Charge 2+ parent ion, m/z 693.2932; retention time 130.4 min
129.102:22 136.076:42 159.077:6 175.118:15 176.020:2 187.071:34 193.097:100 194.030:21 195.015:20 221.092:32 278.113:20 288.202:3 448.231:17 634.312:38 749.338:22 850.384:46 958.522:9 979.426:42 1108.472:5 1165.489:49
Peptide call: GYGEETDWC[Carbamidomethyl]LR - very high, 99%
Modified residues: carbamidomethylation on C9
Chemical formula: C59H84N16O21S
Share of listed intensity explained: 86%
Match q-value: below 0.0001
Protein: Glycosyl transferase, group 2 family protein (PP_1793, Q88LY3)
Organism: Pseudomonas putida
Neutral mass: 1384.572 Da
Residues whose order the peaks leave open: G1-Y2
Marked peaks: 193.097 a2, 1165.489 y9, 850.384 y6, 136.076 immonium Y, 979.426 y7, 634.312 y4, 187.071 int. GE, 221.092 b2, 749.338 y5, 278.113 b3, 448.231 y3, 175.118 y1, 159.077 int. GE-CO, 1108.472 y8, 288.202 y2

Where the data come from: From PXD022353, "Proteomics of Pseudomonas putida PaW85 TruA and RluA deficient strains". Source organism: Pseudomonas putida KT2440. Experimental condition: strain: PaW85 (KT2440 isogenic); material: whole cells; genotype: wild type; medium: M9 glucose + casamino acids; time: mid-log phase. enzyme=trypsin. The peptides were measured on LTQ Orbitrap XL.